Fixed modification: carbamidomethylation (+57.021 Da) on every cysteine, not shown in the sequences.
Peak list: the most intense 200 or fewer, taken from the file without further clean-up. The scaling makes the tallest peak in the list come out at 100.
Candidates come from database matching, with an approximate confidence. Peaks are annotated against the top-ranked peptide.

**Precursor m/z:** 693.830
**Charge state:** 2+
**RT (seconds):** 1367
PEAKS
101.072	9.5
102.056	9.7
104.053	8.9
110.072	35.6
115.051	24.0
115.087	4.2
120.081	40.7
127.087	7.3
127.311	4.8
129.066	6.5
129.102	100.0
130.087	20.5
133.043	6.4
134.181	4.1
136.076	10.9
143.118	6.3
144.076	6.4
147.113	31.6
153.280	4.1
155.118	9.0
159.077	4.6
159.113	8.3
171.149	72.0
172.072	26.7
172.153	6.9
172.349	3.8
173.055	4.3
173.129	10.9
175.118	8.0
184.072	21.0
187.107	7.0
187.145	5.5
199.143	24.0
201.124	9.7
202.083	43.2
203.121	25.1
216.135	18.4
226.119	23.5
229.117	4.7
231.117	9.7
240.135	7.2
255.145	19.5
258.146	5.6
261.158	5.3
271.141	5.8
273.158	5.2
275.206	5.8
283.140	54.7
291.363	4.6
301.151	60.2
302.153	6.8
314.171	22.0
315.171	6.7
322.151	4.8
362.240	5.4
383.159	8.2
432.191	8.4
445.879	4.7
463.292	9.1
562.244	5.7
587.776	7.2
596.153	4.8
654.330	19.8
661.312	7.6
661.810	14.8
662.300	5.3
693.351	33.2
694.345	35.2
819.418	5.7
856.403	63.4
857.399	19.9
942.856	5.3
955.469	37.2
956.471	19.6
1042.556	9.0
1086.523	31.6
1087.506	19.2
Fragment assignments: 147.11 -> y1 +K | 275.21 -> y2 +K | 362.24 -> y3 +S | 463.29 -> y4 +T | 856.40 -> y7 +YDD | 955.47 -> y8 +V | 1086.52 -> y9 +M | 115.05 -> b1 +[Carbamyl]-A | 202.08 -> b2 +S | 301.15 -> b3 +V | 432.19 -> b4 +M | 129.10 -> y1-H2O | 130.09 -> y1-NH3 | 184.07 -> b2-H2O | 283.14 -> b3-H2O | 273.16 -> a3 | 104.05 -> immonium M | 136.08 -> immonium Y | 302.15 -> b3 M+1 | 857.40 -> y7 M+1 | 956.47 -> y8 M+1
Possible peptides:
- [Carbamyl]-ASVMVYDDTSKK (prob. 99%)
Modifications: carbamylation on the N-terminus
Monoisotopic mass: 1385.6497 Da
Intensity explained: 46%
Backbone bonds with an ion: 9 of 11
From protein: Ena/VASP-like protein (EVL, Q9UI08)
Taxon: Homo sapiens

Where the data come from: This sample is of Homo sapiens origin. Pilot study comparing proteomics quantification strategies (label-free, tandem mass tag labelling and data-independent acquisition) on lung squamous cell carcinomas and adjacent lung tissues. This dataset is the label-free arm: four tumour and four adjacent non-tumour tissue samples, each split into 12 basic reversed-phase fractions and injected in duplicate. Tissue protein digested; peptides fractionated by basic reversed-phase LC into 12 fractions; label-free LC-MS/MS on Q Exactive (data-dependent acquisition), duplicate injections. Sample details: material: lung tissue; clinical group: adjacent non-tumor lung; method: label-free LC-MS/MS, Q Exactive, basic reversed-phase fractionation; fraction: bRPLC fraction 03. The digesting enzyme was trypsin. The fragments were produced by HCD.